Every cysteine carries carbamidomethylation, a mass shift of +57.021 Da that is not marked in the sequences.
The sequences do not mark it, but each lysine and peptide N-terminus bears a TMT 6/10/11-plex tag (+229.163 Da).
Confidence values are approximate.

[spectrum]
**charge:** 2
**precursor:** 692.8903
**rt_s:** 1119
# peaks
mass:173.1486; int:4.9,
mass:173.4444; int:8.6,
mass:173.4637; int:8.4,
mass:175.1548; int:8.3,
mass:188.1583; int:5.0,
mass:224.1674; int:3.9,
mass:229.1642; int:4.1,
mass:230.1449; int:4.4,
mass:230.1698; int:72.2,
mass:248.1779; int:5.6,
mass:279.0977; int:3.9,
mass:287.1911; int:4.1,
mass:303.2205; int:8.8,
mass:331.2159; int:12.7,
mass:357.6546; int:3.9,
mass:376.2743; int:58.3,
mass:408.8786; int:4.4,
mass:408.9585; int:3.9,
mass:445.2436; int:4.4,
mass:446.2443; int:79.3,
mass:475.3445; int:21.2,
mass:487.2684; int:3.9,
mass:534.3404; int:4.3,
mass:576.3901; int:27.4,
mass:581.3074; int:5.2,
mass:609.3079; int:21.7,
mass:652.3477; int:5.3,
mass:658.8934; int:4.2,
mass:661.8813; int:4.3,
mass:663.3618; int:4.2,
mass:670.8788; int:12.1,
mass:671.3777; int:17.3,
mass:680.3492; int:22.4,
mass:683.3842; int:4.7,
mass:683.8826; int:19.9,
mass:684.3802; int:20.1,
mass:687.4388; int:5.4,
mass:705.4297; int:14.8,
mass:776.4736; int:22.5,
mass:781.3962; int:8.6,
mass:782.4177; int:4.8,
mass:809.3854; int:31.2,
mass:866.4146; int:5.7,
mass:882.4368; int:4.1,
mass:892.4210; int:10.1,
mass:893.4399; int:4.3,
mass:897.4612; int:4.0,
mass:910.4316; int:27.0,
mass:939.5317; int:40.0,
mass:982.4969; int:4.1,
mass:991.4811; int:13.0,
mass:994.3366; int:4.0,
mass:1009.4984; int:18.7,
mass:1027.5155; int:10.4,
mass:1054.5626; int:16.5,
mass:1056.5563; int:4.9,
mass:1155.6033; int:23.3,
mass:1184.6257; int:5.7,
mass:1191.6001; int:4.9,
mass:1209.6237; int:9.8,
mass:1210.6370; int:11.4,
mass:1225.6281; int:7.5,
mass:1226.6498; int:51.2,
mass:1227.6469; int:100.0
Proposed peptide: TDYAETVK
Estimated confidence: confident
Next best: none
PTMs: only the fixed ones | Theoretical neutral mass: 1383.7651 Da | Share of listed intensity explained: 60% | Bonds covered: 7 of 7 | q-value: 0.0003 | Order not fixed by the main ion series: none
Interpreted peaks:
446.2443,b2
230.1698,tag ion
376.2743,y1
939.5317,y6
809.3854,b5
576.3901,y3
910.4316,b6
776.4736,y5
680.3492,b4
609.3079,b3
475.3445,y2
684.3802,parent-NH3 2+
683.8826,parent-H2O 2+
1009.4984,b7
1054.5626,y7
705.4297,y4
991.4811,b7-H2O
331.2159,b1
892.4210,b6-H2O
303.2205,a1
781.3962,a5
652.3477,a4
581.3074,a3
882.4368,a6
279.0977,int DY

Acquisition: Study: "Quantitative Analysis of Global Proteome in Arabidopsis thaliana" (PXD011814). The sample material stems from Arabidopsis thaliana. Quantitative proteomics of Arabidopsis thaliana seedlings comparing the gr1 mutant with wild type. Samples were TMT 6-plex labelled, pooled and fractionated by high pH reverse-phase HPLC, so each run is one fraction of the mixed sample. Recorded for this sample: material: seedling. The sample was digested using trypsin. MS/MS on Q Exactive, fragmentation by HCD.